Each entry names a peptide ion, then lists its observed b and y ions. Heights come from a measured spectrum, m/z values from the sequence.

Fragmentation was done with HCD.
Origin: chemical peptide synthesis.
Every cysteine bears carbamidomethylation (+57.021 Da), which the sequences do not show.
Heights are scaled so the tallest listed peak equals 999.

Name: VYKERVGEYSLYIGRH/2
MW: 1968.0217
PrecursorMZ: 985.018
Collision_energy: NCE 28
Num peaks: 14
156.077 133 y1
369.199 33 y3
482.283 33 y4
520.277 50 b4
676.378 67 b5
725.383 233 y12^2+
744.380 33 b12^2+
853.952 50 y14^2+
907.483 999 b15^2+
961.510 166 b8
1008.526 150 y8
1194.590 83 y10
1293.659 83 y11
1324.690 33 b11

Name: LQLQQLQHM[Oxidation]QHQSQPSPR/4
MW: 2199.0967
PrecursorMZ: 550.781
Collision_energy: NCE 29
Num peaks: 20
175.119 30 y1
228.632 50 y4^2+
242.150 619 b2
355.234 30 b3
450.211 30 y11^3+
456.257 300 y4
468.736 30 y8^2+
530.592 40 y13^3+
573.278 80 y14^3+
584.315 60 y5
606.283 40 y10^2+
615.964 120 y15^3+
653.659 999 y16^3+
671.347 150 y6
674.812 160 y11^2+
696.345 190 y17^3+
738.842 80 y12^2+
795.384 150 y13^2+
799.406 70 y7
859.413 160 y14^2+

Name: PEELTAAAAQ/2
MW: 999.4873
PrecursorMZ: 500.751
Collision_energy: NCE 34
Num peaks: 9
147.076 999 y1
218.114 150 y2
227.103 210 b2
356.145 509 b3
469.229 350 b4
570.277 130 b5
641.314 490 b6
712.351 759 b7
783.388 310 b8

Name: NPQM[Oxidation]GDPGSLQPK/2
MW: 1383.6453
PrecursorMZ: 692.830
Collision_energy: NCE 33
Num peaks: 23
147.113 60 y1
212.103 80 b2
244.166 829 y2
340.162 180 b3
363.711 50 y7^2+
372.224 100 y3
485.308 40 y4
487.197 50 b4
523.253 10 y10^2+
544.218 10 b5
572.340 40 y5
587.282 40 y11^2+
629.362 30 y6
635.808 370 y12^2+
659.245 120 b6
726.414 999 y7
841.441 50 y8
898.463 230 y9
900.352 40 b9
1013.436 20 b10
1045.498 220 y10
1141.494 40 b11
1173.557 40 y11